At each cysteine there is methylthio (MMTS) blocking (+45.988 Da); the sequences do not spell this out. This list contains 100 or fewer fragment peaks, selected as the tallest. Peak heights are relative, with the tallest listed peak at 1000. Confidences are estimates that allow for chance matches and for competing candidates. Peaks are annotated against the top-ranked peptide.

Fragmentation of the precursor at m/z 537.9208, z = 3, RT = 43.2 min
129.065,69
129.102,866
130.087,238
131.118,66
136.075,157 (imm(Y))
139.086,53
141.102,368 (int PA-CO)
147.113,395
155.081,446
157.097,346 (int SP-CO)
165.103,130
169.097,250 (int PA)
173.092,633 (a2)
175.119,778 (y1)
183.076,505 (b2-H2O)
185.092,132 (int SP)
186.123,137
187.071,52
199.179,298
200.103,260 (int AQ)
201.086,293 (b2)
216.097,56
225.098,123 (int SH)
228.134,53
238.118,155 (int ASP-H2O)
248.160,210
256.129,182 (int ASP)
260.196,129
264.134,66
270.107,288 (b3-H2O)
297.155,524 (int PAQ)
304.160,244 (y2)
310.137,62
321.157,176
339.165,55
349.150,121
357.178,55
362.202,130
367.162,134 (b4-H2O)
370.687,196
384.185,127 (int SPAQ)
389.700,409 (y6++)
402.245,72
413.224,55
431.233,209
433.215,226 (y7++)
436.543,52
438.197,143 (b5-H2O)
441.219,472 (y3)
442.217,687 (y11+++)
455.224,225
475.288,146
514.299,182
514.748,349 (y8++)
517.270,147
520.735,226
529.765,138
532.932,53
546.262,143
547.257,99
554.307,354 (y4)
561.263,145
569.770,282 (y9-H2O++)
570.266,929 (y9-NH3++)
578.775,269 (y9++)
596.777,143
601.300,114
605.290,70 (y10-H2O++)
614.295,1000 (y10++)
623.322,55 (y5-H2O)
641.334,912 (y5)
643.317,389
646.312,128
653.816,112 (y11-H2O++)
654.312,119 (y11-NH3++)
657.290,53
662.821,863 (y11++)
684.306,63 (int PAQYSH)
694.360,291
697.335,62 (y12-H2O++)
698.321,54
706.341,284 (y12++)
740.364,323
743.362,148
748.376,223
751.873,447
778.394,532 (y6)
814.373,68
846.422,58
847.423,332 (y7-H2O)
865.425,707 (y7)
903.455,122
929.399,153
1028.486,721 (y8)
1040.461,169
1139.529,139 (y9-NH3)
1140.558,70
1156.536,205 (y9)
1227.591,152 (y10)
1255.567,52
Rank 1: EASPAQYSHSLHER (99%)
Modifications: none
Elemental formula: C68H102N22O24
Share of listed intensity explained: 64%
Bonds covered: 12 of 13
Source protein: Valine/tyrosine/tryptophan amino-acid permease 1 (TAT1, P38085)
Protein's organism: Saccharomyces cerevisiae

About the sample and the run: The sample was taken from Saccharomyces cerevisiae. Conditions of this sample: material: whole cell lysate, affinity pulldown eluate; medium: YPD; time: mid-exponential phase. The proteins had been digested by trypsin. Spectra from Q Exactive.